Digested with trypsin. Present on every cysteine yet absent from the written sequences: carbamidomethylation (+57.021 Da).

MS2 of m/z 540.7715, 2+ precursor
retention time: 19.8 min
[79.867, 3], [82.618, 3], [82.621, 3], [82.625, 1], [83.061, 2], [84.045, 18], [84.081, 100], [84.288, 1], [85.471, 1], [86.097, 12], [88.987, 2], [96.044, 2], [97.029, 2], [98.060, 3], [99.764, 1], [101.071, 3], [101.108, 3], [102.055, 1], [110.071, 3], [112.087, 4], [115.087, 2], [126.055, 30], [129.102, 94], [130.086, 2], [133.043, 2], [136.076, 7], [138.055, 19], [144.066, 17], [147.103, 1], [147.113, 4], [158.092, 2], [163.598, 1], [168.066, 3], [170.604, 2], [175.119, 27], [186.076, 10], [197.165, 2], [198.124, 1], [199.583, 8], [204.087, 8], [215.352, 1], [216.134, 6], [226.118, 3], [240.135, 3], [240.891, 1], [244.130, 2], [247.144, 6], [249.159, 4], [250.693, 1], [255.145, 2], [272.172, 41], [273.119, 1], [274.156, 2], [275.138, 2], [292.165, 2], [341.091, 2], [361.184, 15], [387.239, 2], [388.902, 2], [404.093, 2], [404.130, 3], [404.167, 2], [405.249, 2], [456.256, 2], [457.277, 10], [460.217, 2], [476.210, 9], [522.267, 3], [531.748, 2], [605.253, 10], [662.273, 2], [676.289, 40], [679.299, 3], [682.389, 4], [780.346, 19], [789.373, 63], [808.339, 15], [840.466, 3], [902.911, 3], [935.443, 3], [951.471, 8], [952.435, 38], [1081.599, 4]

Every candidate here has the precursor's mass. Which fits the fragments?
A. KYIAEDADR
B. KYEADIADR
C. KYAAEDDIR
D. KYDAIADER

The answer is KYIAEDADR, option A.

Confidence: 0.99
Annotated peaks: 84.045 (imm E-H2O), 84.081 (imm K-NH3), 86.097 (imm L/I), 101.108 (a1), 102.055 (imm E), 112.087 (imm R-NH3), 136.076 (imm Y), 158.092 (y1-NH3), 175.119 (y1), 273.119 (y2-NH3), 274.156 (b2-H2O), 275.138 (b2-NH3), 292.165 (b2), 361.184 (y3), 387.239 (b3-H2O), 405.249 (b3), 476.210 (y4), 605.253 (y5), 676.289 (y6), 789.373 (y7), 952.435 (y8)